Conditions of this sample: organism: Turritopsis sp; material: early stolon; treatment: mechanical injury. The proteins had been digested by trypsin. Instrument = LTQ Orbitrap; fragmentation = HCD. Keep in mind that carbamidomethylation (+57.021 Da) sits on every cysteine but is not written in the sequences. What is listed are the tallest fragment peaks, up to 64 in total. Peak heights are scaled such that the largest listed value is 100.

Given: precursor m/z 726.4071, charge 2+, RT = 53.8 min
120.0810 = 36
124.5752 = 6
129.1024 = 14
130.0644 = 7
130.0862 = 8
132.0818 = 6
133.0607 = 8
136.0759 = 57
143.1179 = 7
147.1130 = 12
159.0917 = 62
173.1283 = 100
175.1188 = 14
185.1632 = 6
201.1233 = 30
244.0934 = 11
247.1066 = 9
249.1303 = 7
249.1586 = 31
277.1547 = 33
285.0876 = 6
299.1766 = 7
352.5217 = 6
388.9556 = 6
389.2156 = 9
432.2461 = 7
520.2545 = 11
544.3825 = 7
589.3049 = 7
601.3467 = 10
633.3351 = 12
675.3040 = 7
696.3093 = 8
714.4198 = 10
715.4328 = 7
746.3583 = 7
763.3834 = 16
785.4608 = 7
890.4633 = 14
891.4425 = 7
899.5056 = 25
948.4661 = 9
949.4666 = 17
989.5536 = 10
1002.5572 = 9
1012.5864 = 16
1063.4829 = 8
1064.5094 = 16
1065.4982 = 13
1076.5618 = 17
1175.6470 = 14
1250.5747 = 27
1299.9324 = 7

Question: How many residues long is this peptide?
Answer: A total of 12 residues.

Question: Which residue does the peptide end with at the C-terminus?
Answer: R, arginine.

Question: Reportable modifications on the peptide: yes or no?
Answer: Modifications to report: none.

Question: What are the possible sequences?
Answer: YLYLNAIANQLR
Reliability: confident, 99%

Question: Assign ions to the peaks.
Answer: 175.1188 -> y1, 601.3467 -> y5, 714.4198 -> y6, 785.4608 -> y7, 899.5056 -> y8, 1012.5864 -> y9, 1175.6470 -> y10, 277.1547 -> b2, 249.1586 -> a2, 136.0759 -> imm Y